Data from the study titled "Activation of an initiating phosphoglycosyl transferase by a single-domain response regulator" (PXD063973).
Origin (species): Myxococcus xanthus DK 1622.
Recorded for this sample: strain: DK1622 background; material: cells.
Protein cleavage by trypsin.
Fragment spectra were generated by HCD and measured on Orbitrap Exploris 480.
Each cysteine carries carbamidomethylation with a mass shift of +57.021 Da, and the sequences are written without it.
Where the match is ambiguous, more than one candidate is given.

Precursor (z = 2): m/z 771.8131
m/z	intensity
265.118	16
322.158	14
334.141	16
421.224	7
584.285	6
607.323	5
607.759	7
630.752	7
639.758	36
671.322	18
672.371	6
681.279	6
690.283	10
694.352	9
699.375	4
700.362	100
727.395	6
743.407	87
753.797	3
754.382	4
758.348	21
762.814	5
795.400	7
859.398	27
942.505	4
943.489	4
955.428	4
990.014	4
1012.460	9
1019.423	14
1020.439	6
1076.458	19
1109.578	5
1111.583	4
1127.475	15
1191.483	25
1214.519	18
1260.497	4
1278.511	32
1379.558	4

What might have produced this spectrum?
YTSN[Deamidated]GCTSSYVM[Oxidation]R
Confidence: confident, 99%

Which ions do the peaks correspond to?
265.118 (b_2), 322.158 (y_2), 334.141 (b_3-H2O), 421.224 (y_3), 584.285 (y_4), 607.323 (y_5-CH4SO), 607.759 (y_11-CH4SO 2+), 630.752 (y_11-H2O 2+), 639.758 (y_11 2+), 671.322 (y_5), 681.279 (y_12-H2O 2+), 690.283 (y_12 2+), 694.352 (y_6-CH4SO), 758.348 (y_6), 762.814 (p-H2O 2+), 795.400 (y_7-CH4SO), 859.398 (y_7), 955.428 (y_8-CH4SO), 1019.423 (y_8), 1076.458 (y_9), 1127.475 (y_10-CH4SO), 1191.483 (y_10), 1214.519 (y_11-CH4SO), 1260.497 (y_11-H2O), 1278.511 (y_11), 1379.558 (y_12)

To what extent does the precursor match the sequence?
Error in ppm: -0.6 (calculated m/z 771.8136).

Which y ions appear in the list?
y2, y3, y4, y5, y6, y7, y8, y9, y10, y11 and y12.

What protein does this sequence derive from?
Putative lipoprotein MlpA (mlpA, P38371), residues 169 to 181 (shared; other genes: 1).